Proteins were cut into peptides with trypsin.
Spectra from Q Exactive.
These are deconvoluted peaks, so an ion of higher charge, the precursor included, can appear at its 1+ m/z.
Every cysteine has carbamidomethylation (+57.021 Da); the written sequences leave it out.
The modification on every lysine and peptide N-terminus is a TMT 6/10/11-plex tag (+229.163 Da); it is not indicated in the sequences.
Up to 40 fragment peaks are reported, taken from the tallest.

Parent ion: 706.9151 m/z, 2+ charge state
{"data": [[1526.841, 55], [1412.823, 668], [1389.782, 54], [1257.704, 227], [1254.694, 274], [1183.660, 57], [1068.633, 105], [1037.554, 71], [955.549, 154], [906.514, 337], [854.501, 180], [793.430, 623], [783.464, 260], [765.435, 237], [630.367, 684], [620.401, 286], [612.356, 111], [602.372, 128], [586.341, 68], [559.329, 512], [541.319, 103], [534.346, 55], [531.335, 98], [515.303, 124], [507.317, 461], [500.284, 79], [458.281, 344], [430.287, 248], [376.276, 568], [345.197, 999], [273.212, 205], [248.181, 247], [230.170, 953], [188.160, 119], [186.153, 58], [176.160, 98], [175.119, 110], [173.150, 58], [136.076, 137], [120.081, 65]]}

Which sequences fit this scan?
DLTAYLMK - 99%

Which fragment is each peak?
136.076 -> immonium Y, 230.170 -> cleaved tag, 345.197 -> b1, 376.276 -> y1, 430.287 -> a2, 458.281 -> b2, 507.317 -> y2, 531.335 -> a3, 541.319 -> b3-H2O, 559.329 -> b3, 602.372 -> a4, 612.356 -> b4-H2O, 620.401 -> y3, 630.367 -> b4, 765.435 -> a5, 783.464 -> y4, 793.430 -> b5, 854.501 -> y5, 906.514 -> b6, 955.549 -> y6, 1037.554 -> b7, 1068.633 -> y7, 1412.823 -> prec

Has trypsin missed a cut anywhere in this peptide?
The peptide contains none.

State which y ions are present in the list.
y1, y2, y3, y4, y5, y6 and y7.

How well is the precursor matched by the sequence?
Error +0.4 ppm vs. calculated m/z 706.9148.